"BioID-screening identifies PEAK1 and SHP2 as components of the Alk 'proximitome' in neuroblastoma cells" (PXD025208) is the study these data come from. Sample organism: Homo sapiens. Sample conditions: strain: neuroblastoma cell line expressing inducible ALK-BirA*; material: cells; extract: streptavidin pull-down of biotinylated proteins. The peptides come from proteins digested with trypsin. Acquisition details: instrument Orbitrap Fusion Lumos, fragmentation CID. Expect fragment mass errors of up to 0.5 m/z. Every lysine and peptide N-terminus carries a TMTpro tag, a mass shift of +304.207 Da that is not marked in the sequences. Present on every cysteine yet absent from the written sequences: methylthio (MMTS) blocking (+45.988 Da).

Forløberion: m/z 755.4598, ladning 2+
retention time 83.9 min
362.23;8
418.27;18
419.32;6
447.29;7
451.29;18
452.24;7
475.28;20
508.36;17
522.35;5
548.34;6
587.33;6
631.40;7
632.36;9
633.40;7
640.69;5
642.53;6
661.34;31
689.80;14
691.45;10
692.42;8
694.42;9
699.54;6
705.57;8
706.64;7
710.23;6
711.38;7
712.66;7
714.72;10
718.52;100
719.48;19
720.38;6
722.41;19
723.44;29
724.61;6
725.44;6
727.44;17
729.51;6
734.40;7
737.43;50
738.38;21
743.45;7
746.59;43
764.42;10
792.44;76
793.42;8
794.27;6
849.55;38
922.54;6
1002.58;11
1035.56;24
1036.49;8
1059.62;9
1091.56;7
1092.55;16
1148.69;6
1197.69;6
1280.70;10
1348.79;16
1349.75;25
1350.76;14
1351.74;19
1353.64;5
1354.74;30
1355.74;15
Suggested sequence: GLWMPLGK
Confidence in the match: very strong
Alternative assignments: nothing close
PTMs: only the fixed ones | Molecular formula: C59[13C]14H118N12[15N]4O15S | Theoretical neutral mass: 1508.9034 Da | Precursor mass error: +1.1 ppm | Share of listed intensity explained: 47% | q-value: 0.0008 | Protein: Retinitis pigmentosa 9 protein (RP9, Q8TA86) | Location: 91-98
Explained peaks:
mz,ion
362.23,b1
447.29,a2
451.29,y1
452.24,y1 isotope
475.28,b2
508.36,y2
661.34,b3
718.52,y4
719.48,y4 isotope
746.59,precursor-H2O++
764.42,a4
792.44,b4
793.42,b4 isotope
849.55,y5
1002.58,b6
1035.56,y6
1036.49,y6 isotope
1059.62,b7
1148.69,y7